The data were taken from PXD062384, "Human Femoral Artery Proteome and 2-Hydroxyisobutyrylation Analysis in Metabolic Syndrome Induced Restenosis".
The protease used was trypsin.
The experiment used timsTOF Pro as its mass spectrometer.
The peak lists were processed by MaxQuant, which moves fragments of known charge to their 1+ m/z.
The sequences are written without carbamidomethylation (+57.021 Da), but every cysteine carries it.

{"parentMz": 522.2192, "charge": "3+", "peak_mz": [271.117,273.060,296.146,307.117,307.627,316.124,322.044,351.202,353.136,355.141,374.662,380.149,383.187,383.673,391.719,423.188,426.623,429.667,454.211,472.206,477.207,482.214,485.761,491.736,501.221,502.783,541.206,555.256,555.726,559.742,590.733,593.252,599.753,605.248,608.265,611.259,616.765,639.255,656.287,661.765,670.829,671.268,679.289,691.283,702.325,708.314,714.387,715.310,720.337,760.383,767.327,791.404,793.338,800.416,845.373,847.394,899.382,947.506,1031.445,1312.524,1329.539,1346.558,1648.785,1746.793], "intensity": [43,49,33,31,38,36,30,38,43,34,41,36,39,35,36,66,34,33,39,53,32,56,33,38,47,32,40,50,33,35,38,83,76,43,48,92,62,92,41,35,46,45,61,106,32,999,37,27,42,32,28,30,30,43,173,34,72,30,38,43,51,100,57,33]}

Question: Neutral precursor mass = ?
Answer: Mass (neutral) 1563.636 Da, computed as (m/z − 1.00728) × 3.

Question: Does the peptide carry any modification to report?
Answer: Yes, it bears oxidation on M2.

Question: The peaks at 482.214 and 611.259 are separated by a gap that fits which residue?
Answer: The distance between the peaks is 129.045, which fits the residue mass of glutamate (E), 129.043.

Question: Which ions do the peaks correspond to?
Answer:
482.214  y3
611.259  y4
708.314  y5
845.373  y6
423.188  y6^2+
1031.445  y7
559.742  y8^2+
616.765  y9^2+
1346.558  y10
593.252  y4-H2O
691.283  y5-NH3
1329.539  y10-NH3
793.338  b7-CH4SO
316.124  int. NNS

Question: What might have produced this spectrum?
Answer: AM[Oxidation]NNSWHPECFR - 0.99

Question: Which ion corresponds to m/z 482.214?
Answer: The m/z 482.214 peak is y3, meaning the last 3 residues (CFR), charge 1+.

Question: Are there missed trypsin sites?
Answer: No missed cleavages.